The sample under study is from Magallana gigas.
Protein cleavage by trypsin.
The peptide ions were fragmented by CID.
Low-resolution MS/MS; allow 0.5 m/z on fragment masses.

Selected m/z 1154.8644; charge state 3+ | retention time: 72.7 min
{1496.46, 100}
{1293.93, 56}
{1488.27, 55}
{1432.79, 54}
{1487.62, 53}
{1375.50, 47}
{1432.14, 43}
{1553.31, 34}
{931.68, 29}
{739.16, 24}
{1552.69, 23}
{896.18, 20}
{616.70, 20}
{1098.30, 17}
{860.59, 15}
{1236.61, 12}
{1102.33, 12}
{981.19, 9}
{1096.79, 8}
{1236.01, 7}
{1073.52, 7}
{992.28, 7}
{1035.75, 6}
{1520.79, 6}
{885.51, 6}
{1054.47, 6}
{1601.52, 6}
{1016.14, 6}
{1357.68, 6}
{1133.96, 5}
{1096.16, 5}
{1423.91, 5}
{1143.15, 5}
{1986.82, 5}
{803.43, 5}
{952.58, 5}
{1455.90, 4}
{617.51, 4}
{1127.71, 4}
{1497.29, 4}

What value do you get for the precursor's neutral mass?
Mass (neutral) 3461.571 Da, computed as (m/z − 1.00728) × 3.

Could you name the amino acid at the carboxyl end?
That is lysine (K).

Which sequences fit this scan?
ASSLIQNYDFESFVAANEPM[Oxidation]PSYGPDSPERK
Assignment confidence: 99%

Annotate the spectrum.
616.70 y11++ or y5+ | 739.16 y13++ | 803.43 y14++ | 860.59 y15++ | 885.51 y8+ | 896.18 y16++ | 931.68 y17++ | 981.19 y18++ | 1035.75 y27+++ | 1054.47 y19++ | 1073.52 y28+++ | 1098.30 y20++ | 1102.33 y29+++ | 1236.01 y22++ | 1293.93 y23++ | 1357.68 b25-H2O++ | 1375.50 y24++ | 1432.14 y25++ | 1496.46 y26++ | 1552.69 y27++ | 1986.82 b18+

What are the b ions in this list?
b18.

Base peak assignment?
The m/z 1496.46 peak is y26++, meaning the last 26 residues (QNYDFESFVAANEPMPSYGPDSPERK), charge 2+.

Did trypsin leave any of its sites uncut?
The chain stayed uncut after R30, which makes 1.